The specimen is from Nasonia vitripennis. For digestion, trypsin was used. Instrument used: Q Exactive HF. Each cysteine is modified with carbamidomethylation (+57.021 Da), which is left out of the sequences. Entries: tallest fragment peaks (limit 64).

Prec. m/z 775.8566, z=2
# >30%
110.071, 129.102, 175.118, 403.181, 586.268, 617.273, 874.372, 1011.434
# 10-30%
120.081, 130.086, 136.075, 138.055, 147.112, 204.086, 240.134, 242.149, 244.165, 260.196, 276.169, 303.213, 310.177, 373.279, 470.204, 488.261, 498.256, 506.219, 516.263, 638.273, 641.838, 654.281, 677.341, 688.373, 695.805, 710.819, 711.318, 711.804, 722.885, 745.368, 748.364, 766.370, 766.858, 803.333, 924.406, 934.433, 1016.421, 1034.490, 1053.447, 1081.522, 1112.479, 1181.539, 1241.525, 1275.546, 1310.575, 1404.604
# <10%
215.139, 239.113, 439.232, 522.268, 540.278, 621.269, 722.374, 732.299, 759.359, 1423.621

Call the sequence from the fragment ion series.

The uncharged mass of the precursor at m/z 775.8566 (2+) is 1549.699 Da.

From a start of water plus a proton (19.018), the y ions read from the C-terminal end:
y1 147.112: +128.094 = K
y2 310.177: +163.065 = Y
y3 470.204: +160.027 = C(+57.02)
y4 617.273: +147.069 = F
y5 732.299: +115.026 = D
y6 803.333: +71.034 = A
y7 874.372: +71.039 = A
y8 1011.434: +137.062 = H
y9 1112.479: +101.045 = T
y10 1275.546: +163.067 = Y
What remains between the final y ion and the whole peptide (MH+)? 275.16 = possibly F + K

b fragments, read from the N-terminus, starting with one proton (1.007):
b2 276.169: +275.162 = possibly F + K
b3 439.232: +163.063 = Y
b4 540.278: +101.046 = T
b5 677.341: +137.063 = H
b6 748.364: +71.023 = A
b 934.433: +186.069 = possibly W, or A + D, or E + G
b 1241.525: +307.092 = possibly C(+57.02) + F
b 1404.604: +163.079 = Y
Gap between the last b ion and the whole peptide (MH+, less water): 128.09 = K

Sequence with mass gaps: [275.162]YTHAADFCYK.

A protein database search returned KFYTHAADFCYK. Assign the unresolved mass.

275.162 = KF (calculated 275.163)
The whole peptide comes to 1549.702 Da, against 1549.699 measured.

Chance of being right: 0.99
Peak labels: immonium H (110.071), immonium F (120.081), y1-H2O (129.102), y1-NH3 (130.086), immonium Y (136.075), y1 (147.112), int(TH) (239.113), b2 (276.169), y2 (310.177), b3 (439.232), y3 (470.204), y8^2+ (506.219), b4-H2O (522.268), b4 (540.278), y4 (617.273), b10^2+ (621.269), y10^2+ (638.273), b5 (677.341), y11^2+ (711.804), y5 (732.299), b6 (748.364), precursor-H2O^2+ (766.858), y6 (803.333), y7 (874.372), b8 (934.433), y8 (1011.434), b9 (1081.522), y9 (1112.479), b10 (1241.525), y10 (1275.546), b11 (1404.604)